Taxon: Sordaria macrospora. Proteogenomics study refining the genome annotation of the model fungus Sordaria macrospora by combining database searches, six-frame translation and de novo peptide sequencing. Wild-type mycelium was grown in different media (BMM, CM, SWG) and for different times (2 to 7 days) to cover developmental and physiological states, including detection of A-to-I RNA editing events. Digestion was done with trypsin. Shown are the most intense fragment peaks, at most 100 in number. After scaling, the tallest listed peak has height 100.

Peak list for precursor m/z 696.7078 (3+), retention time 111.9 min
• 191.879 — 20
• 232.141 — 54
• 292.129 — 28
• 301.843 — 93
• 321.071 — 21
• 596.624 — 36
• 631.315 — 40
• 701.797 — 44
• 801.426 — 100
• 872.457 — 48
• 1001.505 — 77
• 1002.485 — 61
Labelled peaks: [(801.43, "y8"), (1001.51, "y10"), (232.14, "y2"), (872.46, "y9"), (631.32, "y6"), (292.13, "b3")]
Peptide call: GAYLATLANVIEAGLNVADGR
Reliability: good, 90%
Close rivals: none in contention
Chemical formula: C91H150N26O30
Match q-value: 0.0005
From protein: Rhodanese domain-containing protein (SMACR_02292, A0A8S8ZIZ9)
Location: 225-245
Residues whose order the peaks leave open: G1-Y3, L4-I11, G14-L15, N16-D19, G20-R21